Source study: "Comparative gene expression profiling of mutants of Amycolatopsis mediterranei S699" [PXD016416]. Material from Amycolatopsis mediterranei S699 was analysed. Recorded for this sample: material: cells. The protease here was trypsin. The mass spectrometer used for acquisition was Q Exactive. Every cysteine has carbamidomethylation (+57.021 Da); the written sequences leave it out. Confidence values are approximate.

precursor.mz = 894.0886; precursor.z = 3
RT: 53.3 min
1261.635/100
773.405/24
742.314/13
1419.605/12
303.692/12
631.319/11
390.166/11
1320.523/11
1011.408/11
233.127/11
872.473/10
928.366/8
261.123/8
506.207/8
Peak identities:
773.405 → y7
872.473 → y8 +V
1261.635 → y11 +PYE
631.319 → y11(2+)
742.314 → b7
928.366 → b9 +GE
1320.523 → b13
1419.605 → b14 +V
1011.408 → b10-H2O
506.207 → b10-H2O(2+)
233.127 → internal PY-CO
261.123 → internal PY
Peptide call: HGDAFDVGETFSGVPYEVGLEAVER 0.90
Modified residues: none | Elemental formula: C119H174N30O41 | Error: -0.5 ppm | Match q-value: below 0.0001 | Protein match: Oxidoreductase (RAM_01445, A0A9R0U5Q6) | Position in protein: 227-251 | Protein's organism: Amycolatopsis mediterranei | Precursor neutral mass: 2679.244 Da